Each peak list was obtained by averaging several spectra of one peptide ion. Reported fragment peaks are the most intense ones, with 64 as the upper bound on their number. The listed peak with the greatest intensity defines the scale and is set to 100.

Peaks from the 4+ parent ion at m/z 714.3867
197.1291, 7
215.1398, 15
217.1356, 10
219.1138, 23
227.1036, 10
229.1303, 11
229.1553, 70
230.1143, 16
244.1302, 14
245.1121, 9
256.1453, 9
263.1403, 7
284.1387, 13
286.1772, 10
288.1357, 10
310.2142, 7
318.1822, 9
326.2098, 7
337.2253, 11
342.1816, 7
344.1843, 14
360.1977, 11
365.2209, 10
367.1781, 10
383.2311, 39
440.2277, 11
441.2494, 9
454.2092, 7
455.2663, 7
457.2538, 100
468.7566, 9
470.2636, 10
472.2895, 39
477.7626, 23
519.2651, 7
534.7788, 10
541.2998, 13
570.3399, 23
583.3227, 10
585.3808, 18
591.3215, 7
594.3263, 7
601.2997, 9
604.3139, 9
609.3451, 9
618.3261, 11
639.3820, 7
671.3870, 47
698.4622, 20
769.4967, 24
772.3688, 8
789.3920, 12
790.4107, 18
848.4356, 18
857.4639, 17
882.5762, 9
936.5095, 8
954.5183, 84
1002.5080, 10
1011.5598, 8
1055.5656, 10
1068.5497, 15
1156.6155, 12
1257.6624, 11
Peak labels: internal TL-H2O at 197.1291, internal TL at 215.1398, b2+ at 219.1138, y4++ at 229.1303, internal PW-CO at 256.1453, internal PW at 284.1387, internal WT at 288.1357, b3+ at 318.1822, y3+ at 360.1977, internal TLPA at 383.2311, y4-NH3+ at 440.2277, y4+ at 457.2538, y8-H2O++ at 468.7566, y8++ at 477.7626, y5+ at 570.3399, b6-NH3+ at 601.2997, b6+ at 618.3261, y6+ at 671.3870, b8-NH3+ at 772.3688, b8+ at 789.3920, y7+ at 857.4639, y8-H2O+ at 936.5095, y8+ at 954.5183, y9+ at 1055.5656, b11-H2O+ at 1068.5497, y10+ at 1156.6155, y11+ at 1257.6624
Matches:
1) FAVSNVNGPISLVIWTTTPWTLPANR, probability 99%
Modified residues: none
Explained intensity: 53%
Cleavages seen: 13 of 25
Protein: Isoleucine--tRNA ligase (ileS, P00956)
Protein positions: 226-251
Species: Escherichia coli
Order not shown by the fragments: F1-A2, S4-V6, N7-G8, P9-W15, A24-R26

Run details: The origin of the sample is Escherichia coli. MS/MS fragmentation: HCD.